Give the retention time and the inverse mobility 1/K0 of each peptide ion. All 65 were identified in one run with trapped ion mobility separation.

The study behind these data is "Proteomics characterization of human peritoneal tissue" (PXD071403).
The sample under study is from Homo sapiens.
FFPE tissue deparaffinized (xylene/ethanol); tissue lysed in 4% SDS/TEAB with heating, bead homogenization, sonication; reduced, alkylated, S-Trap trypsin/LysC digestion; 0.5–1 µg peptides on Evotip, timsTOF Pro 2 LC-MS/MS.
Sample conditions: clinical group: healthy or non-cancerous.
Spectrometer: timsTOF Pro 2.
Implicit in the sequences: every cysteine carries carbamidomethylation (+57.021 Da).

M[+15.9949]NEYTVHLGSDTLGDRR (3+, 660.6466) RT 27.4 min; 1/K0 = 0.928
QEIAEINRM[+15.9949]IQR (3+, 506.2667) RT 20.7 min; 1/K0 = 0.813
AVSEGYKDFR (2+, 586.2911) RT 13.9 min; 1/K0 = 0.923
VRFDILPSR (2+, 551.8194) RT 40.8 min; 1/K0 = 0.875
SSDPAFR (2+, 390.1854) RT 6.7 min; 1/K0 = 0.722
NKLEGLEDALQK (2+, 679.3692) RT 37.4 min; 1/K0 = 0.968
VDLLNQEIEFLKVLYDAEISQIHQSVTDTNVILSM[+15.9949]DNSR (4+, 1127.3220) RT 86.6 min; 1/K0 = 1.136
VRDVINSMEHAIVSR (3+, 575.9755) RT 46.8 min; 1/K0 = 0.859
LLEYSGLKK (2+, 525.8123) RT 20.0 min; 1/K0 = 0.875
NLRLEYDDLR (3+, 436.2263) RT 36.4 min; 1/K0 = 0.778
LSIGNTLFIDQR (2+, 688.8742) RT 61.1 min; 1/K0 = 0.981
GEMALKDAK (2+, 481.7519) RT 5.5 min; 1/K0 = 0.823
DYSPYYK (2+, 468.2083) RT 20.3 min; 1/K0 = 0.828
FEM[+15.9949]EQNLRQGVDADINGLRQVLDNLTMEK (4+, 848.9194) RT 85.7 min; 1/K0 = 0.900
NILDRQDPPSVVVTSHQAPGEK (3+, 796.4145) RT 29.8 min; 1/K0 = 0.962
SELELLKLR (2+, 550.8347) RT 44.0 min; 1/K0 = 0.899
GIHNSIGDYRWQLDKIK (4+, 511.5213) RT 40.2 min; 1/K0 = 0.807
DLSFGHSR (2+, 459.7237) RT 13.8 min; 1/K0 = 0.794
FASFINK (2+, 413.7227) RT 29.3 min; 1/K0 = 0.741
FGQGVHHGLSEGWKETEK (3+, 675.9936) RT 16.8 min; 1/K0 = 0.920
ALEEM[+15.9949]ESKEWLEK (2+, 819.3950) RT 43.0 min; 1/K0 = 1.041
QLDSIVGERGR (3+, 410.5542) RT 16.7 min; 1/K0 = 0.795
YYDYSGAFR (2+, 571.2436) RT 37.2 min; 1/K0 = 0.909
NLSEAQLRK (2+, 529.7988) RT 7.7 min; 1/K0 = 0.863
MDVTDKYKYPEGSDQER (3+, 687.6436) RT 18.8 min; 1/K0 = 0.878
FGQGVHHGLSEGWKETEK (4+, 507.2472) RT 16.8 min; 1/K0 = 0.839
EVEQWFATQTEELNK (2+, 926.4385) RT 60.2 min; 1/K0 = 1.105
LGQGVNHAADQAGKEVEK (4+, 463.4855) RT 11.9 min; 1/K0 = 0.789
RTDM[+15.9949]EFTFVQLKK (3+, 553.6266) RT 34.0 min; 1/K0 = 0.849
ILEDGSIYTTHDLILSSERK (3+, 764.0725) RT 47.7 min; 1/K0 = 1.016
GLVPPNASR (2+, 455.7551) RT 13.6 min; 1/K0 = 0.776
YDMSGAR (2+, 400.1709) RT 7.5 min; 1/K0 = 0.754
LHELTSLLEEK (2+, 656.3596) RT 43.6 min; 1/K0 = 0.959
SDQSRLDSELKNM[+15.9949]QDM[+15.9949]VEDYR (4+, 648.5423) RT 37.0 min; 1/K0 = 0.900
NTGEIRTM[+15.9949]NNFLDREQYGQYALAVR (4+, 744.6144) RT 49.4 min; 1/K0 = 0.950
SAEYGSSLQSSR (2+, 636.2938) RT 11.5 min; 1/K0 = 0.913
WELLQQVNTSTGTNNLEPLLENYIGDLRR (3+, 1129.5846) RT 85.7 min; 1/K0 = 1.101
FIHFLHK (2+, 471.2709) RT 20.4 min; 1/K0 = 0.823
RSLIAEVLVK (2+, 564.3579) RT 44.8 min; 1/K0 = 0.883
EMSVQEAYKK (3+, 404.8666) RT 11.0 min; 1/K0 = 0.737
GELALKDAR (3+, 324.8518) RT 9.7 min; 1/K0 = 0.723
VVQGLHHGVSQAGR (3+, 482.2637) RT 5.2 min; 1/K0 = 0.806
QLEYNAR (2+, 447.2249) RT 8.9 min; 1/K0 = 0.813
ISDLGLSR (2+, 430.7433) RT 25.6 min; 1/K0 = 0.783
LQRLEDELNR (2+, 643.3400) RT 21.8 min; 1/K0 = 0.946
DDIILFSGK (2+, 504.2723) RT 53.4 min; 1/K0 = 0.824
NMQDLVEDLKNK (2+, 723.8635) RT 49.8 min; 1/K0 = 1.034
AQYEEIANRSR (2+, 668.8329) RT 10.9 min; 1/K0 = 0.964
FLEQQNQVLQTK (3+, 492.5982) RT 20.2 min; 1/K0 = 0.820
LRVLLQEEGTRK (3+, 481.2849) RT 16.0 min; 1/K0 = 0.754
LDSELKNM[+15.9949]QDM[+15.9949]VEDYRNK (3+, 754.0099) RT 21.2 min; 1/K0 = 0.934
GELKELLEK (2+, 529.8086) RT 29.3 min; 1/K0 = 0.862
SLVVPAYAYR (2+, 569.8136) RT 41.6 min; 1/K0 = 0.882
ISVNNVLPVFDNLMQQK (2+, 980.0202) RT 80.7 min; 1/K0 = 1.165
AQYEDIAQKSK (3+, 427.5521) RT 8.5 min; 1/K0 = 0.739
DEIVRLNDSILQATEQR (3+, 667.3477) RT 59.9 min; 1/K0 = 0.856
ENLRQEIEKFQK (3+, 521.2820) RT 36.1 min; 1/K0 = 0.801
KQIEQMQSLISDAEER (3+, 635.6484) RT 46.7 min; 1/K0 = 0.847
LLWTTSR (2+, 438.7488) RT 35.3 min; 1/K0 = 0.797
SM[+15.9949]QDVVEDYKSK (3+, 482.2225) RT 11.7 min; 1/K0 = 0.774
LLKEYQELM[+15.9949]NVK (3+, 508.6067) RT 33.4 min; 1/K0 = 0.813
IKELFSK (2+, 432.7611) RT 16.0 min; 1/K0 = 0.777
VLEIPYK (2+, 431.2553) RT 35.7 min; 1/K0 = 0.773
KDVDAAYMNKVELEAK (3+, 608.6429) RT 28.6 min; 1/K0 = 0.900
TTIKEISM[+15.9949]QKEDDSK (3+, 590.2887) RT 7.7 min; 1/K0 = 0.841